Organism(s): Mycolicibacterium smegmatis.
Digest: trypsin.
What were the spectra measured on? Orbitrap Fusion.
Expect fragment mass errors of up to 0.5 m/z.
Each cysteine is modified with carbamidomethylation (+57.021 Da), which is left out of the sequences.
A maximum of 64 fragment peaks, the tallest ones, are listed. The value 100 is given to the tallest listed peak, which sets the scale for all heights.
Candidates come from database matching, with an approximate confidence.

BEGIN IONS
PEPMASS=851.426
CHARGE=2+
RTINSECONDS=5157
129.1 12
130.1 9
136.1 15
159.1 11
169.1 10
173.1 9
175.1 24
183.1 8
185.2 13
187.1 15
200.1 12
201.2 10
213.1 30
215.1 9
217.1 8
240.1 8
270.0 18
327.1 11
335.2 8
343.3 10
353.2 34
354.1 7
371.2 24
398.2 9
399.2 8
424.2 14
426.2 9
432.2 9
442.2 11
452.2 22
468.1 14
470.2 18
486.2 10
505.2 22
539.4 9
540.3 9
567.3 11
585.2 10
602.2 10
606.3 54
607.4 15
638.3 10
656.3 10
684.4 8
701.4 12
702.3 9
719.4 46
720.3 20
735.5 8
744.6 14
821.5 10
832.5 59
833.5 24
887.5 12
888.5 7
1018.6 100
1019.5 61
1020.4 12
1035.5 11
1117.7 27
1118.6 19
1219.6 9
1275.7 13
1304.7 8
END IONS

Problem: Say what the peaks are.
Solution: 175.1 [y(1)]; 505.2 [y(5)]; 606.3 [y(6)]; 719.4 [y(7)]; 832.5 [y(8)]; 1018.6 [y(9)]; 1117.7 [y(10)]; 1275.7 [y(12)]; 638.3 [y(12)^2]; 744.6 [y(14)^2]; 215.1 [b(2)]; 585.2 [b(6)]; 684.4 [b(7)]; 701.4 [y(7)-18]; 735.5 [y(14)-18^2]; 567.3 [b(6)-18]; 187.1 [a(2)]; 656.3 [a(7)]; 159.1 [immonium W]; 607.4 [y(6) isotope]; 720.3 [y(7) isotope]; 833.5 [y(8) isotope]; 1019.5 [y(9) isotope]; 1118.6 [y(10) isotope]

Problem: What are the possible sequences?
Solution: VDPDGTVWLITGSGER, 99%

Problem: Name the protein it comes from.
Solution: Uncharacterized protein MSMEG_2731/MSMEI_2664 (MSMEG_2731, A0QVX6), residues 62 to 77.

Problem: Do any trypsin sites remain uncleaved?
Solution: Zero missed sites.

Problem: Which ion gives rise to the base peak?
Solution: m/z 1018.6 is y(9): the last 9 residues (WLITGSGER), charge 1+.

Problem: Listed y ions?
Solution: y1, y5, y6, y7, y8, y9, y10, y12 and y14.